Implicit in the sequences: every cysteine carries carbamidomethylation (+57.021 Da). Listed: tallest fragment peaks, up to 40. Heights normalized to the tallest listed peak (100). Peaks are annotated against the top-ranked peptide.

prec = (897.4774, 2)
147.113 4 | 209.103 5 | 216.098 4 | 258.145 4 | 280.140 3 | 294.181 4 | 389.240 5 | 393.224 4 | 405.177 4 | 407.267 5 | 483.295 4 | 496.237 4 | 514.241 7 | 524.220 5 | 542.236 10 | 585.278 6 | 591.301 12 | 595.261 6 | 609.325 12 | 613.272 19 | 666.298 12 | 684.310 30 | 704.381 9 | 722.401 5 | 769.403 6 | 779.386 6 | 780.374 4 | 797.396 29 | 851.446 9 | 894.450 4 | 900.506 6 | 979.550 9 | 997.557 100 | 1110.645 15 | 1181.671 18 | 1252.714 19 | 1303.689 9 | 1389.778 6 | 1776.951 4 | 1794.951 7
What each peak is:
147.113	y1 +K
389.240	y3 +LE
591.301	y5 +SD
704.381	y6 +L
900.506	y8 +PV
997.557	y9 +P
1110.645	y10 +L
1181.671	y11 +A
1252.714	y12 +A
1389.778	y13 +H
405.177	b3 +EFQ
542.236	b4 +H
613.272	b5 +A
684.310	b6 +A
797.396	b7 +L
894.450	b8 +P
258.145	y2-H2O
979.550	y9-H2O
524.220	b4-H2O
595.261	b5-H2O
666.298	b6-H2O
779.386	b7-H2O
780.374	b7-NH3
514.241	a4
585.278	a5
769.403	a7
209.103	internal-HA
280.140	internal-HAA
294.181	internal-PPV
393.224	internal-HAAL
407.267	internal-LPPV
609.325	internal-PPVLSD
Possible sequences: {"EFQHAALPPVLSDLEK": 0.99}
Monoisotopic mass: 1792.9359 Da
Mass error: +2.4 ppm
Share of listed intensity explained: 89%
Organism: Trichoplusia ni
Measured neutral mass: 1792.940 Da

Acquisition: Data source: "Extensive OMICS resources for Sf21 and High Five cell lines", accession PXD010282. The study covers Spodoptera frugiperda and Trichoplusia ni. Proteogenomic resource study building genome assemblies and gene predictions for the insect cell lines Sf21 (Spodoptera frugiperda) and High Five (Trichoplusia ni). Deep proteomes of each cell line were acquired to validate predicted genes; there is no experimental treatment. Sample details: strain: High Five; material: cells; extract: tryptic peptides, high pH reversed-phase prefractionated; method: MaxQuant Andromeda peak list, HCD FTMS. Peptides were generated by digestion with trypsin. The software merged each recognised isotope cluster into one peak at charge 1.